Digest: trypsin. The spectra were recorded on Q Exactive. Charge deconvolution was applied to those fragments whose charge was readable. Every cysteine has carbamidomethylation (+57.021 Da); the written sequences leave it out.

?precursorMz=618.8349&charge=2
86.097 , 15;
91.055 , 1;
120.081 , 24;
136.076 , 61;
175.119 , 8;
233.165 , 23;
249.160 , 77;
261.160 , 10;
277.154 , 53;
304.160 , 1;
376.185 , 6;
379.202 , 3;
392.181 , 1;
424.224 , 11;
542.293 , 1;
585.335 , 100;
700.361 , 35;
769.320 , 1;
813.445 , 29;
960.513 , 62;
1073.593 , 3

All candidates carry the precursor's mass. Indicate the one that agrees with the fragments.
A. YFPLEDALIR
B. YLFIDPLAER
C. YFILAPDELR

Final answer: B, YLFIDPLAER. Match counts for b and y ions: 2 for A, 9 for B and 5 for C.

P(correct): 0.99
Ion assignments: 175.119 -> y1 +R; 304.160 -> y2 +E; 585.335 -> y5 +PLA; 700.361 -> y6 +D; 813.445 -> y7 +I; 960.513 -> y8 +F; 1073.593 -> y9 +L; 277.154 -> b2 +YL; 424.224 -> b3 +F; 249.160 -> a2; 233.165 -> internal LF-CO; 261.160 -> internal LF; 376.185 -> internal FID; 86.097 -> L/I immonium; 120.081 -> F immonium; 136.076 -> Y immonium